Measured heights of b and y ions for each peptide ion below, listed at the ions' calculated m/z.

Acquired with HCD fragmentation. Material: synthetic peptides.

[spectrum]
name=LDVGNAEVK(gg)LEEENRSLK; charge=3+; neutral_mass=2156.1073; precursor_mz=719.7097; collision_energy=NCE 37
	147.113   390 (y1+)
	229.118   699 (b2+)
	260.197   130 (y2+)
	617.373   280 (y5+)
	680.365   260 (y10++)
	729.899   170 (y11++)
	746.416   340 (y6+)
	794.420   150 (y12++)
	875.458   569 (y7+)
	915.471   190 (y15++)
	1004.501   849 (y8+)
	1117.585   999 (y9+)
	1359.723   539 (y10+)
	1458.791   240 (y11+)
	1587.834   100 (y12+)

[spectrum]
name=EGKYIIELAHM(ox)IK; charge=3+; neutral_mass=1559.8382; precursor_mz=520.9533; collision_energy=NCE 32
	147.113   270 (y1+)
	187.071   40 (b2+)
	260.197   90 (y2+)
	272.649   270 (y4++)
	308.168   270 (y5++)
	315.166   70 (b3+)
	364.710   310 (y6++)
	407.232   360 (y3+)
	417.224   20 (b7++)
	429.231   120 (y7++)
	485.773   190 (y8++)
	509.284   80 (b9++)
	542.315   140 (y9++)
	544.291   819 (y4+)
	577.814   40 (b10++)
	591.314   410 (b5+)
	615.328   999 (y5+)
	623.847   170 (y10++)
	687.894   40 (y11++)
	704.398   160 (b6+)
	707.874   40 (b12++)
	716.405   50 (y12++)
	728.412   569 (y6+)
	833.440   260 (b7+)
	857.455   470 (y7+)
	970.539   160 (y8+)

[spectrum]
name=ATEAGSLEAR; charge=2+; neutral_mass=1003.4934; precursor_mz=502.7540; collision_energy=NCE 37
	173.092   310 (b2+)
	175.119   190 (y1+)
	246.156   470 (y2+)
	302.135   100 (b3+)
	375.199   220 (y3+)
	488.283   200 (y4+)
	575.315   200 (y5+)
	632.336   929 (y6+)
	703.373   999 (y7+)
	832.416   569 (y8+)
	933.464   20 (y9+)

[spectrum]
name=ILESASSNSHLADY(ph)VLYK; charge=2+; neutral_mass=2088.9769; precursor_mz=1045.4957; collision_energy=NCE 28
	147.113   410 (y1+)
	227.175   410 (b2+)
	310.176   999 (y2+)
	423.260   509 (y3+)
	765.358   410 (y5+)
	784.835   440 (b14++)
	788.856   120 (y13++)
	824.374   160 (y14++)
	834.369   180 (b15++)
	867.890   529 (y15++)
	880.385   140 (y6+)
	932.412   480 (y16++)
	951.422   460 (y7+)
	988.954   170 (y17++)
	1026.485   180 (b10+)
	1064.506   300 (y8+)
	1139.569   140 (b11+)
	1201.565   330 (y9+)
	1288.597   140 (y10+)
	1325.633   180 (b13+)
	1576.704   130 (y13+)
	1667.731   160 (b15+)
	1780.815   310 (b16+)